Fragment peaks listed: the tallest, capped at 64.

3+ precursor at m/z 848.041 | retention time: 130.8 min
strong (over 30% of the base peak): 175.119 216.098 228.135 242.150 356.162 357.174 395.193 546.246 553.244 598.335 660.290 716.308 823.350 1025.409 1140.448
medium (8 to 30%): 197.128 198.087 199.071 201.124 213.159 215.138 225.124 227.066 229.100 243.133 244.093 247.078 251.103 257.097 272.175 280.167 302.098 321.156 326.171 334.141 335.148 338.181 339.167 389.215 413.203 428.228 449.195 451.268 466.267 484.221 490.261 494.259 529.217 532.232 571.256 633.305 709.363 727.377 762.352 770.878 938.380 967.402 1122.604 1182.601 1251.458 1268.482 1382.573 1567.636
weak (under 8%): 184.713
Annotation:
175.119	y1 +R
335.148	y2 +C[Carbamidomethyl]
449.195	y3 +N
546.246	y4 +P
660.290	y5 +N
823.350	y6 +Y
938.380	y7 +D
1025.409	y8 +S
1140.448	y9 +D
1268.482	y10 +Q
1567.636	y12 +WL
257.097	b2 +C[Pyro-carbamidomethyl]I
356.162	b3 +V
484.221	b4 +Q
571.256	b5 +S
529.217	y4-NH3
1251.458	y10-NH3
553.244	b5-H2O
716.308	b6-H2O
229.100	a2
198.087	internal QS-H2O
213.159	internal IV
216.098	internal QS
228.135	internal VQ
242.150	internal LQ
244.093	internal QD
251.103	internal SY
357.174	internal LQD
428.228	internal LQW
Shortlist:
* C[Pyro-carbamidomethyl]IVQSYLQWLQDSDYNPNC[Carbamidomethyl]R - 0.75
* none of these - 0.25
Measured neutral mass: 2541.101 Da

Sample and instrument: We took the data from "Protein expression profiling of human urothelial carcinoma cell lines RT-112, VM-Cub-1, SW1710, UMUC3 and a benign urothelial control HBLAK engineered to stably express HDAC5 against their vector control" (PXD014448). The material is from Homo sapiens. The study examines how stable lentiviral overexpression of HDAC5 changes the proteome of four urothelial carcinoma cell lines (RT112, VM-Cub-1, SW1710, UM-UC-3), each compared with its vector-only control. A benign immortalized urothelial cell line (HBLAK) with vector only was included as a non-cancerous reference. The sample: strain: RT-112; material: cultured cells; genotype: empty vector control; health: urothelial carcinoma; medium: DMEM GlutaMAX with 10% fetal calf serum. For digestion, trypsin was used. Instrument: Q Exactive (fragmentation by HCD).